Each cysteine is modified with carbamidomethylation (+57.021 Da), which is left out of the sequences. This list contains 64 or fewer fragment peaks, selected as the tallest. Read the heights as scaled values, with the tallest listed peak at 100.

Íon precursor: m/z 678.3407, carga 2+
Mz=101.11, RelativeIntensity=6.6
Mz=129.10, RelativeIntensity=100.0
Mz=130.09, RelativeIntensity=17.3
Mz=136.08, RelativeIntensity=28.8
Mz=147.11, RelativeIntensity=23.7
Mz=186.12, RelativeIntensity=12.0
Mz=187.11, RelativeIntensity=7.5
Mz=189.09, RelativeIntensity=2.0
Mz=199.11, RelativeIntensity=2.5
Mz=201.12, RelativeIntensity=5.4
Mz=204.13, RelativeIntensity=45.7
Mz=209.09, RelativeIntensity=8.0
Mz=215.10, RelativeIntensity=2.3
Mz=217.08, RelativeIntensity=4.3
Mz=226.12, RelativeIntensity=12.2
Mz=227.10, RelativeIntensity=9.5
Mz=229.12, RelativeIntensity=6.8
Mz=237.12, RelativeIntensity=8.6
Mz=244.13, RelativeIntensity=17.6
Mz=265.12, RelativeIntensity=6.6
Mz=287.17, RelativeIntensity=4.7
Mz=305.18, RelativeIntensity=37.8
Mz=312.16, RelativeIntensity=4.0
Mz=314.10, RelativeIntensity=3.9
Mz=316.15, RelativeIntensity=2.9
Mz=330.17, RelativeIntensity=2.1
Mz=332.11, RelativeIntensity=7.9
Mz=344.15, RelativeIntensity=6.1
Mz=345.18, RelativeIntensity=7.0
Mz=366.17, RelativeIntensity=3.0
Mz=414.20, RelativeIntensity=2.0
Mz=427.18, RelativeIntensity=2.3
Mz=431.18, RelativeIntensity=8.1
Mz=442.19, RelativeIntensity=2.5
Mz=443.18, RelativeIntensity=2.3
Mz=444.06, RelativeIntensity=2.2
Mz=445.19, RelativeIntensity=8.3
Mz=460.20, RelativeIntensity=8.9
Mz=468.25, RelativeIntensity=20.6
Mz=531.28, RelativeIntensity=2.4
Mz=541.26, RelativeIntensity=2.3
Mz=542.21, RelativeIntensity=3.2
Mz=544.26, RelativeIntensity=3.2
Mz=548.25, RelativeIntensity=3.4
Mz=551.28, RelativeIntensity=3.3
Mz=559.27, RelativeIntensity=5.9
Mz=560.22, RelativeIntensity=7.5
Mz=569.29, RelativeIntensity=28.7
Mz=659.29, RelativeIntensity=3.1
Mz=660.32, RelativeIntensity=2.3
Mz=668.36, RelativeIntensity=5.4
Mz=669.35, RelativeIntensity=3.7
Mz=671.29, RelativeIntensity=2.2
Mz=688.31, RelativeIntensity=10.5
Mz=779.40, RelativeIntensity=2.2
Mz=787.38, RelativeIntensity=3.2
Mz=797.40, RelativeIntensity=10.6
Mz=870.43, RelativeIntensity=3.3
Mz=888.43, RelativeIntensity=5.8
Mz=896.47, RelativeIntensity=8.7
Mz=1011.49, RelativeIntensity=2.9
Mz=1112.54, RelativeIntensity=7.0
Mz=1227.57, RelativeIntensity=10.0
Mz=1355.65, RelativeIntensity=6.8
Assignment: KDTDVEVTYTGK, almost certain
Precursor mass error: +3.8 ppm; Intensity explained: 92%; From protein: C4-dicarboxylate anaerobic carrier (HMPREF9195_01153, A0AA87NS42); Protein positions: 233-244; Precursor neutral mass: 1354.667 Da; Stretches of unproven order: none
Peak annotations:
101.11: a1
129.10: y1-H2O
130.09: y1-NH3
136.08: Y immonium
147.11: y1
186.12: y2-H2O
187.11: y2-NH3
189.09: int(DT-CO)
201.12: int(VT)
204.13: y2
215.10: int(DV)
217.08: int(DT)
226.12: b2-H2O
227.10: b2-NH3
229.12: int(VE)
237.12: int(TY-CO)
244.13: b2
265.12: int(TY)
287.17: y3-H2O
305.18: y3
312.16: int(EVT-H2O)
314.10: int(DTD-H2O)
316.15: int(TDV)
330.17: int(EVT)
332.11: int(DTD)
344.15: int(DVE)
345.18: b3
366.17: int(TYT)
431.18: int(DTDV)
442.19: b4-H2O
443.18: b4-NH3
445.19: int(TDVE)
460.20: b4
468.25: y4
541.26: b5-H2O
551.28: y5-H2O
559.27: b5
569.29: y5
660.32: a6
668.36: y6
671.29: b6-NH3
688.31: b6
779.40: y7-H2O
787.38: b7
797.40: y7
870.43: b8-H2O
888.43: b8
896.47: y8
1011.49: y9
1112.54: y10
1227.57: y11

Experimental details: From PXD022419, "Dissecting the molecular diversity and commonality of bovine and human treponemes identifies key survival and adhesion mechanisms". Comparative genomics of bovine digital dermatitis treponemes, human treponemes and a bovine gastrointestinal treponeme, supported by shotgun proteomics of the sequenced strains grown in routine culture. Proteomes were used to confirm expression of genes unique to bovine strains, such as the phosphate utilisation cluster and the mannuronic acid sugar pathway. Peptides were produced with trypsin as the protease. What were the spectra measured on? Q Exactive.